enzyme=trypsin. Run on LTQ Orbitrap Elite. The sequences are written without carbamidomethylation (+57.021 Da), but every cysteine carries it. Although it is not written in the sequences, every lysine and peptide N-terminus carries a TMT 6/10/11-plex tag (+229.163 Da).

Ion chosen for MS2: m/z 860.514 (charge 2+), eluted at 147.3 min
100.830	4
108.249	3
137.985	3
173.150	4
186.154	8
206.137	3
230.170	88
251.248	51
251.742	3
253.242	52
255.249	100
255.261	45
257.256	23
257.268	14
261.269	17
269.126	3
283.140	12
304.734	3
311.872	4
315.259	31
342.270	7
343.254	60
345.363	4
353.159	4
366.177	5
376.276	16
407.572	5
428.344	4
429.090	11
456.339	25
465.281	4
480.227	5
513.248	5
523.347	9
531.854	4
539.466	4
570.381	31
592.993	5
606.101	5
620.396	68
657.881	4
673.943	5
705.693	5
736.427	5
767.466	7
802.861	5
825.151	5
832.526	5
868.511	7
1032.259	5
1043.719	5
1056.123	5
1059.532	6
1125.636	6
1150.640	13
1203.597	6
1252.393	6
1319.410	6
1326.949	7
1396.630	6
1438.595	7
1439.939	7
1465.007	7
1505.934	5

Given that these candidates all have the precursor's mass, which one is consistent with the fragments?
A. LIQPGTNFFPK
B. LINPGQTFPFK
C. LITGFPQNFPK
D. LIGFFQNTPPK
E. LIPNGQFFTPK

Best fit: B

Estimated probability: 99%
Interpreted peaks:
ion	m/z
whole tag	230.170
internal NPG	269.126
internal PGQ	283.140
a(1)	315.259
b(1)	343.254
y(1)	376.276
a(2)	428.344
b(2)	456.339
y(2)	523.347
b(3)	570.381
y(3)	620.396
y(4)	767.466
y(5)	868.511
y(8)	1150.640